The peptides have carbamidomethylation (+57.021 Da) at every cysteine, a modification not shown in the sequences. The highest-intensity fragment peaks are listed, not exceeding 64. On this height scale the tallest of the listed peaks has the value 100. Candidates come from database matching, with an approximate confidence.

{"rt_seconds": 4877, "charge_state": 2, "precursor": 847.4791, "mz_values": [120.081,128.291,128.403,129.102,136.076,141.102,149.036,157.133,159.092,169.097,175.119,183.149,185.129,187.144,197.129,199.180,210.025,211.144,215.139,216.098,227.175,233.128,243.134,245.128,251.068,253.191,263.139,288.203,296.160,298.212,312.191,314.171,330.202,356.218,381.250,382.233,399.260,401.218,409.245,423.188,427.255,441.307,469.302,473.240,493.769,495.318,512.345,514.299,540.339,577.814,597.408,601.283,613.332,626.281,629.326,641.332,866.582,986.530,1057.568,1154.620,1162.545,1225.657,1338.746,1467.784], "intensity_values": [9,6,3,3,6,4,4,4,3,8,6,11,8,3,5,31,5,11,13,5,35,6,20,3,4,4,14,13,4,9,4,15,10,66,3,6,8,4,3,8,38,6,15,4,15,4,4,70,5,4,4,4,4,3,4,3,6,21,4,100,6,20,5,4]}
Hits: {"IIEIAPAPFLDPEIR": 0.99}
PTMs: none
Species: Porites lobata
Neutral mass: 1692.944 Da
Order not fixed by the main ion series: P8-L10, P12-E13
Annotated peaks:
120.08	imm. F
141.10	internal AP-CO
157.13	internal IA-CO
169.10	internal AP
175.12	y1
185.13	internal IA
199.18	a2
215.14	internal IE-CO
227.18	b2
243.13	internal IE
245.13	internal PF
288.20	y2
296.16	internal EIA-H2O
314.17	internal EIA
356.22	b3
427.26	internal IEIA
441.31	a4
469.30	b4
473.24	internal PFLD
493.77	y8 2+
512.35	a5
514.30	y4
540.34	b5
577.81	y10 2+
613.33	y11 2+
629.33	y5
641.33	internal PAPFLD
986.53	y8
1057.57	y9
1154.62	y10
1225.66	y11
1338.75	y12
1467.78	y13

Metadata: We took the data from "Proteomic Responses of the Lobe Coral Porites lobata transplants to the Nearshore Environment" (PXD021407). The biological source of the sample is Porites lobata. Conditions of this sample: material: coral fragment; extract: host S9 post-mitochondrial protein fraction, tryptic digest. The digesting enzyme was trypsin. The instrument in this experiment was Q Exactive; ions were fragmented by HCD.